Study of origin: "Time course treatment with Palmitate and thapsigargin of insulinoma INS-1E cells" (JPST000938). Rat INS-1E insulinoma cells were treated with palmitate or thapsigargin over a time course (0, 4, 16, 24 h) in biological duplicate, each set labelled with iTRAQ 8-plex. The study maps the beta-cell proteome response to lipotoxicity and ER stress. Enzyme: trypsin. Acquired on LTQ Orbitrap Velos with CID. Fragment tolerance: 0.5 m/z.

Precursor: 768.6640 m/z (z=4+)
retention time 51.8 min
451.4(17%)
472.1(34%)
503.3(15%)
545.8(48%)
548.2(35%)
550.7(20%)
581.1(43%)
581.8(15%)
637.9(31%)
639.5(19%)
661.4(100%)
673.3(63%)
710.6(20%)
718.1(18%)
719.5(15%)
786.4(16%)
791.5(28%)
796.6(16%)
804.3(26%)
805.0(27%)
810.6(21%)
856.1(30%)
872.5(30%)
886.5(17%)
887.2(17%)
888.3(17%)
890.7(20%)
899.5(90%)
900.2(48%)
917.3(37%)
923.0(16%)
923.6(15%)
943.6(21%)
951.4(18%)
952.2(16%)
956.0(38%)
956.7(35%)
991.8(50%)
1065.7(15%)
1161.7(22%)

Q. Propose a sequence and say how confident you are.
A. [+304.2054]-QDLPNAM[+15.9949]AISEM[+15.9949]TDK[+304.2054]LGLQSLR
Probability: 99%

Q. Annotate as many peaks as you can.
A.
503.3  y4+
548.2  b2+
637.9  y14+++ or b9++
661.4  b3+
673.3  y6+
710.6  y16+++
718.1  y10++
791.5  y11++
810.6  b12-H2O++
856.1  y12++
872.5  b5+
890.7  y13-H2O++
899.5  y13++
943.6  b6+
956.0  y14++
991.8  y15++
1161.7  b8+

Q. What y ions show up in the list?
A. y4, y6, y10, y11, y12, y13, y14, y15 and y16.